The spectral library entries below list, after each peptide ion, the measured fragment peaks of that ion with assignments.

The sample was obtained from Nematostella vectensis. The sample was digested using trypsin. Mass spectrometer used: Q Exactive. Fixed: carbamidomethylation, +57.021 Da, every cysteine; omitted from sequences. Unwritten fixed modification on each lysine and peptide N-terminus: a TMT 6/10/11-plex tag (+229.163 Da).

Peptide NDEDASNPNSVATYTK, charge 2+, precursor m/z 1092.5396
140.0466(100.0)
204.0860(49.7)
230.1693(42.6) "whole tag"
307.1041(40.1)
138.0545(34.2)
168.0649(32.8)
325.1149(32.2)
703.3074(24.5) "b4"
186.0754(22.0)
975.4160(16.6) "b7"
182.0570(16.1)
376.2746(15.0) "y1"
477.3219(13.7) "y2"
459.2384(13.6) "b2"
1757.8975(13.4)
1209.6619(12.6) "y9"
812.4678(12.4) "y5"
289.0937(12.4)
164.0467(12.2)
150.0543(11.6)
1715.8557(10.9)
741.4305(10.7) "y4"
144.0649(10.1)
266.0777(9.5)
284.0875(9.5)
997.4974(9.3)
176.1588(8.9)
2167.0654(8.6)
175.1182(8.0)
2027.9293(7.8)
861.3727(7.3) "b6"
487.1668(7.2)
640.3859(6.7) "y3"
355.1937(6.5)
369.2093(6.5)
774.3452(5.5) "b5"
1482.7745(5.2)
947.4279(4.8) "a7"
588.2834(4.7) "b3"
344.2127(4.7) "b1"
513.2519(4.7)
2026.9484(4.6)
212.1026(4.2)
469.1587(4.0)
188.1592(3.9)
248.1809(3.7)
446.1444(3.7)
980.9945(3.7)
716.3303(3.7)
671.3206(3.7)
529.2924(3.5)
751.4238(3.5)
122.0362(3.4)
841.4232(3.3)
232.1399(3.3)
660.3342(3.2)
271.0840(3.0)
1444.6564(2.9)
1324.6934(2.9)
911.5388(2.8) "y6"
1410.7300(2.8) "y11"
351.1992(2.7)
1008.0042(2.7)
473.2571(2.7)
1373.6246(2.7)
358.2268(2.7)
1955.9138(2.7)
230.1803(2.6)
112.0157(2.6)
158.1356(2.5)
957.4074(2.5) "b7-H2O"
350.1442(2.5)
998.5746(2.4) "y7"
735.3203(2.4)
1062.0229(2.4)
287.1909(2.4)
1274.5531(2.4)
777.9189(2.4)
1129.5189(2.3)
531.2600(2.3)
171.0757(2.3)
856.0440(2.3)
171.1116(2.2)
1296.6458(2.2)
1481.7705(2.2) "y12"
325.1324(2.1)
643.3219(2.1)
143.0809(2.1)
281.1234(2.1)
1823.8419(2.1) "y15-NH3"
554.2808(2.1)
110.0714(2.0)
989.4625(2.0)
878.4059(2.0)
833.3800(2.0) "a6"
299.1328(2.0)
560.2914(2.0) "a3"
1054.5178(1.9)
1086.5015(1.9)
550.2416(1.9)
ID confidence: 0.99

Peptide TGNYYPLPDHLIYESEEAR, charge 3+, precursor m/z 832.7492
800.9845(100.0)
136.0752(74.5) "Imm-Y"
110.0713(60.5) "Imm-H"
828.4058(58.4) "b5"
665.3432(57.9) "b4"
376.2744(36.9)
996.4538(36.4) "y8"
230.1694(35.5) "whole tag"
1038.5420(32.8) "b7"
883.3714(30.6) "y7"
1458.6814(26.5) "y12"
502.2805(22.5) "b3"
1109.5455(20.9) "y9"
246.1552(20.3) "y2"
175.1183(20.1) "y1"
350.1443(16.0) "internal-PDH"
234.1074(15.0)
140.0467(14.8)
637.3477(14.6) "a4"
946.4821(14.4)
800.4092(14.2) "a5"
1387.6799(13.3) "b10"
1189.6108(12.5)
1246.6021(12.2) "y10"
704.3560(12.1)
147.0757(12.1)
1250.6223(12.0) "b9"
322.1495(11.8)
463.2297(10.9) "internal-LPDH"
183.1485(10.2) "internal-PL-CO"
622.3386(9.8)
591.2723(9.4) "y5"
242.1492(9.1)
802.4670(8.9)
101.0708(8.9)
1010.5457(8.5) "a7"
1359.6820(8.3) "a10"
251.1495(8.0) "internal-HL"
817.4403(7.8)
574.3384(7.6)
720.3127(7.4) "y6"
102.0549(7.3) "Imm-E"
213.0861(7.3) "internal-PD"
925.4553(6.9) "b6"
482.2056(6.9)
331.2173(6.7) "b1"
491.2999(6.2)
473.3275(6.2)
685.4775(6.2)
223.1547(6.0) "internal-HL-CO"
803.4046(5.8)
539.2263(5.7)
623.8026(5.7) "y10²⁺"
344.1551(5.7)
995.5239(5.6)
354.1466(5.5)
504.7676(5.5)
211.1431(5.4) "internal-PL"
241.0633(5.3)
394.1700(5.1)
176.1592(5.1)
1188.6113(5.1)
798.5620(5.1)
414.7079(5.0)
820.4937(5.0)
158.0920(4.8) "y1-NH3"
332.1339(4.8)
1181.5996(4.7)
307.1040(4.6)
375.1963(4.6) "y3"
881.4342(4.6)
371.1734(4.6)
225.1226(4.5)
435.2335(4.5)
274.1861(4.4)
120.0806(4.4)
197.1279(4.3)
216.0970(4.3)
800.4815(4.3)
602.4409(4.2)
215.1383(4.1)
1059.5618(4.0)
553.8225(4.0)
744.3574(3.9)
606.3627(3.8)
304.1396(3.8)
603.4045(3.7)
800.0922(3.6)
195.0757(3.6)
1668.8087(3.5) "y14"
462.2556(3.4)
314.1450(3.4)
133.0425(3.4)
185.0912(3.4) "internal-PD-CO"
489.3582(3.4)
576.3114(3.4) "internal-PDHLI"
1249.5991(3.3)
333.1744(3.2)
112.0868(3.2) "Imm-R-NH3"
1335.6489(3.2)
ID confidence: 0.99